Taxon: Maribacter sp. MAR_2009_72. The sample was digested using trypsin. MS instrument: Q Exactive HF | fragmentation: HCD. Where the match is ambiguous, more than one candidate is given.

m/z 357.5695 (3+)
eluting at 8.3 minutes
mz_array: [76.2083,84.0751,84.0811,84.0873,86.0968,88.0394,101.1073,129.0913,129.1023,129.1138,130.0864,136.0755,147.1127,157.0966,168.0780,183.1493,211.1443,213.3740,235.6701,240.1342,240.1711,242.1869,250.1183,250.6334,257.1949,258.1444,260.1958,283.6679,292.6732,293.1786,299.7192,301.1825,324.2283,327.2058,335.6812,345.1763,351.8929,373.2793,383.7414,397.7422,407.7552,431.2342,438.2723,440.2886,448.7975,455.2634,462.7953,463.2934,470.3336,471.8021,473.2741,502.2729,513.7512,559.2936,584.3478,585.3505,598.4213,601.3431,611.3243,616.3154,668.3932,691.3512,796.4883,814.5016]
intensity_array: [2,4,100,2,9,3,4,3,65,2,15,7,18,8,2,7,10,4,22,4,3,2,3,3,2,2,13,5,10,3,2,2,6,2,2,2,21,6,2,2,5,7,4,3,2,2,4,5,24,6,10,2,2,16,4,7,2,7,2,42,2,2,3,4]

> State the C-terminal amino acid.
Lysine, K.

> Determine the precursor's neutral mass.
Evaluating 3 × (m/z − 1.00728) gives 1069.687 Da.

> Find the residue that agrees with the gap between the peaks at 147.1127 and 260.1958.
The distance between the peaks is 113.0831, which fits the residue mass of leucine or isoleucine (L/I), 113.0841.

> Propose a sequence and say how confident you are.
KKSEKPLLK
Estimated confidence: near certain, 99%

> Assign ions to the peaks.
84.0811 imm K-NH3, 129.1023 b2 2+, 470.3336 y4, 235.6701 y4 2+, 351.8929 parent-NH3 3+, 147.1127 y1, 130.0864 y1-NH3, 260.1958 y2, 211.1443 internal-PL, 292.6732 b5-NH3 2+, 473.2741 b4, 86.0968 imm L/I, 183.1493 internal-PL-CO, 373.2793 y3, 471.8021 y8 2+, 324.2283 internal-PLL, 463.2934 y8-NH3 2+, 407.7552 y7 2+, 814.5016 y7, 462.7953 b8 2+, 584.3478 b5-NH3, 240.1342 internal-EK-H2O, 101.1073 a1, 240.1711 b2-NH3, 796.4883 y7-H2O, 397.7422 b7-NH3 2+, 301.1825 b5 2+, 258.1444 internal-EK, 345.1763 internal-KSE, 598.4213 y5, 299.7192 y5 2+, 327.2058 b3-NH3, 455.2634 b4-H2O, 257.1949 b2, 242.1869 y2-H2O
Likely co-fragmented peptide: VGGAANAR [z=2] - 157.0966 b2, 431.2342 y4, 502.2729 y5, 559.2936 y6, 616.3154 y7